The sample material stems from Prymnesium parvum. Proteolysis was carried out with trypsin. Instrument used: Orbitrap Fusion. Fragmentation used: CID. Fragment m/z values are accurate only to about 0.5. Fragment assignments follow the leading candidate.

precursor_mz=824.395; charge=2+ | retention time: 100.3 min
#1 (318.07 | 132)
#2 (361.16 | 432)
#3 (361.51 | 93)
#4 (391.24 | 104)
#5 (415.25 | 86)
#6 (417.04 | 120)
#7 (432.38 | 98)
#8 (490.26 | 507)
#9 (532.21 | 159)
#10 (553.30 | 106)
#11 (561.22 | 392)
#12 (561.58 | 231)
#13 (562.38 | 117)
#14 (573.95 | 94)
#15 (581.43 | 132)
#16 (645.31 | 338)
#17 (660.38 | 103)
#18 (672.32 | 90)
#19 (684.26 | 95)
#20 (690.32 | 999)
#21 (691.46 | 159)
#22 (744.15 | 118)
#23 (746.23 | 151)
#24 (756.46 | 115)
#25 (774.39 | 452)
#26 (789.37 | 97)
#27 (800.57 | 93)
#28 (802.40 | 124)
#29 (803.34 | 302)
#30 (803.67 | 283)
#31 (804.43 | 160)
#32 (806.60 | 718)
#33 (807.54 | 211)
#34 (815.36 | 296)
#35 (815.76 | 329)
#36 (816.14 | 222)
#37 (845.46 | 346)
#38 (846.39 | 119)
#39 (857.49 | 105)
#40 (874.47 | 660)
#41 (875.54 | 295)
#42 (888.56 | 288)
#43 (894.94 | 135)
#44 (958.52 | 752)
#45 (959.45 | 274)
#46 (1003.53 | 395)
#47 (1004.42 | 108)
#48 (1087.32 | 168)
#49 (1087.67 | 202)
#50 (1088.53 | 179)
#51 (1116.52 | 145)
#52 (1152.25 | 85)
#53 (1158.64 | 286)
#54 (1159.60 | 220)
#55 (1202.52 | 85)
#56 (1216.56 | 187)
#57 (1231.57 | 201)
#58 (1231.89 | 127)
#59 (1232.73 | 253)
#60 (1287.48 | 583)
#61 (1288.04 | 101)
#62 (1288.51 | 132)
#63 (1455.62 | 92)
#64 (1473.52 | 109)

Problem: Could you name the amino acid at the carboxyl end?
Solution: Arginine, R.

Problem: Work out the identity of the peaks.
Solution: 361.16: y3 +SVR; 490.26: y4 +E; 561.22: y5 +A; 690.32: y6 +E; 803.34: y7 +I; 874.47: y8 +A; 1003.53: y9 +E; 1116.52: y10 +L; 1231.57: y11 +D; 318.07: b3 +ADM; 417.04: b4 +V; 532.21: b5 +D; 645.31: b6 +L; 774.39: b7 +E; 845.46: b8 +A; 958.52: b9 +I; 1087.67: b10 +E; 1158.64: b11 +A; 1287.48: b12 +E; 1473.52: b14 +SV; 672.32: y6-H2O; 857.49: y8-NH3; 756.46: b7-H2O; 1455.62: b14-H2O; 815.76: p-H2O²⁺; 691.46: y6 M+1; 846.39: b8 M+1; 875.54: y8 M+1; 959.45: b9 M+1; 1004.42: y9 M+1; 1159.60: b11 M+1

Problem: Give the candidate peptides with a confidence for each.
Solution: ADMVDLEAIEAESVR, 0.99

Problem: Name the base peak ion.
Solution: The ion at m/z 690.32 is y6, corresponding to the last 6 residues (EAESVR), charge 1+.

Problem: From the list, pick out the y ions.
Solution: y3, y4, y5, y6, y7, y8, y9, y10 and y11.